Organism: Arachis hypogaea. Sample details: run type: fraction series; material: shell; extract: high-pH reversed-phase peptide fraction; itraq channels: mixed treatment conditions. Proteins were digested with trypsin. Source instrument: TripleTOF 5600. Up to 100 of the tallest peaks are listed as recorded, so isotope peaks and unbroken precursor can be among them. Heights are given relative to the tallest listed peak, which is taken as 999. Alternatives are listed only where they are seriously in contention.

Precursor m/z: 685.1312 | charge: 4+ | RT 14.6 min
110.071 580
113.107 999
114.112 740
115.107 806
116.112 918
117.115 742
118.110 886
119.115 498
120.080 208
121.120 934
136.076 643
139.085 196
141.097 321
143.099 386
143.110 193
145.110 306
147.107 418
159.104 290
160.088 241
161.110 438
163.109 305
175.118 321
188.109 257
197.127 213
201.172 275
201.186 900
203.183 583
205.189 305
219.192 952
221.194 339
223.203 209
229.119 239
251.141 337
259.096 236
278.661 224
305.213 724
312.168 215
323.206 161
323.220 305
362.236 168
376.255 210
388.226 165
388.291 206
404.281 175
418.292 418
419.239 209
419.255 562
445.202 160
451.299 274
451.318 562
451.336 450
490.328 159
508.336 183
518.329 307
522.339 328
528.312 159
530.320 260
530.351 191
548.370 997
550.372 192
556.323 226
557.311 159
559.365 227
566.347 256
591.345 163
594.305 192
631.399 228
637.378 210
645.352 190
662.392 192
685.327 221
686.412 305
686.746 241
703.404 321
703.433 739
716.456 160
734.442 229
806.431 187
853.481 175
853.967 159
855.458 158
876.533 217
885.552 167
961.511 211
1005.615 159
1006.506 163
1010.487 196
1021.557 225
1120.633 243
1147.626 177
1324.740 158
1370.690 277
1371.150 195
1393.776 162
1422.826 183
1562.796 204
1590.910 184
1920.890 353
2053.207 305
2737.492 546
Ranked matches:
  [+304.2054]-LGLDLSEDEESQHK[+304.2054]PK[+304.2054] | almost certain
Modified residues: an iTRAQ 8-plex tag on the N-terminus, an iTRAQ 8-plex tag on K14 and an iTRAQ 8-plex tag on K16 | Chemical formula: C98[13C]21H197N30[15N]3O39 | Calculated mass: 2736.5062 Da | Backbone bonds with an ion: 8 of 15 | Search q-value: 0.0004 | Protein: Methylcrotonoyl-CoA carboxylase subunit alpha (Ahy_A02g008765, A0A445EFE9) | Organism: Arachis hypogaea | Neutral mass: 2736.496 Da | Order not fixed by the main ion series: G2-D4, S6-E7, E9-Q12, H13-K14
Peak annotations: 451.318 (y1) | 548.370 (y2) | 559.365 (y4++) | 1590.910 (y8) | 853.481 (y9++) | 961.511 (y11++) | 418.292 (b1) | 703.433 (b4) | 1147.626 (b8) | 885.552 (b6-H2O) | 110.071 (immonium H) | 305.213 (whole tag) | 113.107 (reporter) | 114.112 (reporter) | 115.107 (reporter) | 116.112 (reporter) | 117.115 (reporter) | 118.110 (reporter) | 119.115 (reporter) | 121.120 (reporter)